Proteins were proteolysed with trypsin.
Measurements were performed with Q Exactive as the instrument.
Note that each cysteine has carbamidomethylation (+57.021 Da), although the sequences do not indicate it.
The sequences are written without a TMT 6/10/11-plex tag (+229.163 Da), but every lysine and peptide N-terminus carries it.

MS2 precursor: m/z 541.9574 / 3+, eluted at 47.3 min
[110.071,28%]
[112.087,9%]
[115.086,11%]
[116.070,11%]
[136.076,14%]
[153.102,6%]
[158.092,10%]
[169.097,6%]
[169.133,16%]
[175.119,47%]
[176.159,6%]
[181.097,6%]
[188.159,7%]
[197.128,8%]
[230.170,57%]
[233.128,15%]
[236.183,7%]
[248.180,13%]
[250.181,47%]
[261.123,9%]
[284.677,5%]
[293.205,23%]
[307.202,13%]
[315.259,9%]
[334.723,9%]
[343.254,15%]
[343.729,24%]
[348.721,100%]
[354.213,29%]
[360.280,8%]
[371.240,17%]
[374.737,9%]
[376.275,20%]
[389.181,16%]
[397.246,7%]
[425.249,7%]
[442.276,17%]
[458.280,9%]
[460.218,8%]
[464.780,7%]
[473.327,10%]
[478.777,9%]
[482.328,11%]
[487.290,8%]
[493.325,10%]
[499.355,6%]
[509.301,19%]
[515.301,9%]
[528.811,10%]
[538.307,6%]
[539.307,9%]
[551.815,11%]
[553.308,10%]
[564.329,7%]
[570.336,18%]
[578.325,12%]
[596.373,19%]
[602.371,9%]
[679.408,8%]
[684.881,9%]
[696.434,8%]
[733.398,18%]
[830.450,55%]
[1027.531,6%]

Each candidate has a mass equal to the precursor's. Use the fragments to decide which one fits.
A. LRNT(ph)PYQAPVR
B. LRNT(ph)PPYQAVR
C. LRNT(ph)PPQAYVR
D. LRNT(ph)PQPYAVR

Choose A, LRNT(ph)PYQAPVR. Matches among the b and y ions: 10 for A, 7 for B, 7 for C and 7 for D.

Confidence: 0.99
Labelled peaks: 348.721 -> b4-H3PO4(2+); 230.170 -> whole tag; 830.450 -> y7; 250.181 -> b2(2+); 175.119 -> y1; 354.213 -> y3-NH3; 509.301 -> precursor-H3PO4(3+); 596.373 -> b3-NH3; 733.398 -> y6; 570.336 -> y5; 442.276 -> y4; 371.240 -> y3; 169.133 -> internal-PV-CO; 389.181 -> internal-PYQ; 233.128 -> internal-PY-CO; 343.254 -> b1; 136.076 -> imm Y; 307.202 -> b3(2+); 578.325 -> b8-H3PO4(2+); 482.328 -> b2-NH3; 158.092 -> y1-NH3; 553.308 -> y5-NH3; 315.259 -> a1; 478.777 -> b6-H3PO4(2+); 112.087 -> imm R-NH3; 261.123 -> internal-PY; 197.128 -> internal-PV; 460.218 -> internal-PYQA; 696.434 -> b4-H3PO4; 425.249 -> y4-NH3; 397.246 -> b5-H3PO4(2+); 499.355 -> b2; 1027.531 -> y9-H3PO4; 169.097 -> internal-AP